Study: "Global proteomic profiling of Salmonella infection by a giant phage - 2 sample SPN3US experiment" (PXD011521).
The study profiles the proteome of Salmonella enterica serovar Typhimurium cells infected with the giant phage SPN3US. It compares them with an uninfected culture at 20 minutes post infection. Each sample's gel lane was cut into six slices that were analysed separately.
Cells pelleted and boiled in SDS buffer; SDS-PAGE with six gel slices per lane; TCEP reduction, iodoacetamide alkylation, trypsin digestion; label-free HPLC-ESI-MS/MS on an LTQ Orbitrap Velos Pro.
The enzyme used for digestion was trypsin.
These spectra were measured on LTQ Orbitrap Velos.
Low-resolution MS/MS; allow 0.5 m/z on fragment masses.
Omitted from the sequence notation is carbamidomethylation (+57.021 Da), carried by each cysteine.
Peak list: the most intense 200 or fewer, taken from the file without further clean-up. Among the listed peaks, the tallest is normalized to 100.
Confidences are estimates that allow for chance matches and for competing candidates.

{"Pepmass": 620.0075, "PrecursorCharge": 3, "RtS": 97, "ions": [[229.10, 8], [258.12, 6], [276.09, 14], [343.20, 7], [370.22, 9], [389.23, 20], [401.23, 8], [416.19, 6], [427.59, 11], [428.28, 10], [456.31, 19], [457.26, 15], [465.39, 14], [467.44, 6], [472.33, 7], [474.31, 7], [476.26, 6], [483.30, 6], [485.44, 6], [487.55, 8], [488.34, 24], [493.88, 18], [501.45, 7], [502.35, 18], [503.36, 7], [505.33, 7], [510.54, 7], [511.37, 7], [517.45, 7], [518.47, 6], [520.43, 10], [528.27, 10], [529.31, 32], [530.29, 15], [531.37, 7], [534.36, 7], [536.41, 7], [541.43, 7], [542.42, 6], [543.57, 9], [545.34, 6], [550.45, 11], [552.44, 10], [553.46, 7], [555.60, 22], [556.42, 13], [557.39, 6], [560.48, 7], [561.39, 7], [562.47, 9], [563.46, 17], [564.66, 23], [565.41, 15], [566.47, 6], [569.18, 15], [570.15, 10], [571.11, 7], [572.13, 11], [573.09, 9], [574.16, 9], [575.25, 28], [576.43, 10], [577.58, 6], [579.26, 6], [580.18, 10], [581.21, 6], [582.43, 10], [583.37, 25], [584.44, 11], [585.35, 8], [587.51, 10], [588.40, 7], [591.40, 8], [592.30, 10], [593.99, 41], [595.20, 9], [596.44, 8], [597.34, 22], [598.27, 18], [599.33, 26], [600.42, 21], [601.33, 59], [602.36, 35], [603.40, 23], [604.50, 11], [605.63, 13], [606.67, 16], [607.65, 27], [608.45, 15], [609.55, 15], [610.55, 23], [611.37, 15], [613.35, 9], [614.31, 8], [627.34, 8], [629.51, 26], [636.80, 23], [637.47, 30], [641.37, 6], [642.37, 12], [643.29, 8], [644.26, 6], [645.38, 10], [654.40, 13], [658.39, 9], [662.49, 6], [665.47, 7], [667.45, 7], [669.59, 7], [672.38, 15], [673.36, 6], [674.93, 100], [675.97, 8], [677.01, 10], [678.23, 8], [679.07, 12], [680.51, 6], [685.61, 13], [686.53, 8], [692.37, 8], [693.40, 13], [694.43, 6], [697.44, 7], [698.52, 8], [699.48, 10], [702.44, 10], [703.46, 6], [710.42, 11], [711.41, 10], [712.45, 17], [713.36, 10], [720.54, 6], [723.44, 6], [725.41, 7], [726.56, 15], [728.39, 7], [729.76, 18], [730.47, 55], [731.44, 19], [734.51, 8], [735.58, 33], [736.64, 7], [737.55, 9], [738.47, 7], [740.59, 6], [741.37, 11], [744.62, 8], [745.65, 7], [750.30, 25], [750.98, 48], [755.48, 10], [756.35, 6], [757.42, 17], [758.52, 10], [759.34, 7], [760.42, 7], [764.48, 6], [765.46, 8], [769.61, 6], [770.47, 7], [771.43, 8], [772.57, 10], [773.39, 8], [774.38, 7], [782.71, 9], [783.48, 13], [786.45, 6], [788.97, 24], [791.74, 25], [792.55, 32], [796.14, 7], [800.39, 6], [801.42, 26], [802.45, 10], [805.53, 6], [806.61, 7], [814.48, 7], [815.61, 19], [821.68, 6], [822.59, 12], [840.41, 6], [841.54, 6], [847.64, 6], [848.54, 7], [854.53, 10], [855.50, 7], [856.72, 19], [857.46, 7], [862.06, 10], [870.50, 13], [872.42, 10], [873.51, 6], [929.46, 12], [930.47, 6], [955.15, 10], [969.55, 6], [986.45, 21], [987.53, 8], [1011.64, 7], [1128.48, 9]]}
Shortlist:
1) LDTATVASLGQALEVLEK [secure]
Modified residues: none; Calculated mass: 1857.0095 Da; Precursor error: -4.8 ppm; Share of listed intensity explained: 23%; Bonds covered: 12 of 17; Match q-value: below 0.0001; Precursor neutral mass: 1857.001 Da; Order taken from the database: L1-D2, T3-T5, G10-Q11, L13-E14
Annotation: 276.09 -> y2, 389.23 -> y3, 488.34 -> y4, 730.47 -> y6, 801.42 -> y7, 986.45 -> y9, 493.88 -> y9 2+, 550.45 -> y10 2+, 593.99 -> y11 2+, 629.51 -> y12 2+, 679.07 -> y13 2+, 815.61 -> y16 2+, 229.10 -> b2, 502.35 -> b5, 601.33 -> b6, 672.38 -> b7, 872.42 -> b9, 529.31 -> b11 2+, 1128.48 -> b12, 735.58 -> b15 2+, 856.72 -> b17 2+, 465.39 -> b10 2+ or y8 2+, 929.46 -> y8 or b10, 503.36 -> b5 isotope, 673.36 -> b7 isotope, 731.44 -> y6 isotope, 802.45 -> y7 isotope, 873.51 -> b9 isotope, 987.53 -> y9 isotope